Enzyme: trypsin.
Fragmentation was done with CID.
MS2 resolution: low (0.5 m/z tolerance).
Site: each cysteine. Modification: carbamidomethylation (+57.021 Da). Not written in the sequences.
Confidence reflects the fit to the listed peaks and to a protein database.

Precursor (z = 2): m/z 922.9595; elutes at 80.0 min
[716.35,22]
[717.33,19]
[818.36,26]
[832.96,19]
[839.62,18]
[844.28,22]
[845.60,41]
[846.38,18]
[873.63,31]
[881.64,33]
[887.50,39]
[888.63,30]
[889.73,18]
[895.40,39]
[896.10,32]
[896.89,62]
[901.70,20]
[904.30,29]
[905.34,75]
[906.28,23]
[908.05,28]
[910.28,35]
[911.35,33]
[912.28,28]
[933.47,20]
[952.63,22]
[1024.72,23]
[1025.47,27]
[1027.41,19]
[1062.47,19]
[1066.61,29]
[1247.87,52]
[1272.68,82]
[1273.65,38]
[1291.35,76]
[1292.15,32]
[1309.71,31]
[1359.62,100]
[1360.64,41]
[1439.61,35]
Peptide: DSGLISPIEDPMAIMQK - 0.90
Calculated monoisotopic mass: 1843.9060 Da; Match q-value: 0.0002; Precursor neutral mass: 1843.904 Da; Stretches of unproven order: D1-I5, P7-I8, P11-I14, M15-K17
Peak assignments:
818.36	y7
933.47	y8
1062.47	y9
1272.68	y11
1359.62	y12
1027.41	b10
1439.61	b14
1273.65	y11+i
1360.64	y12+i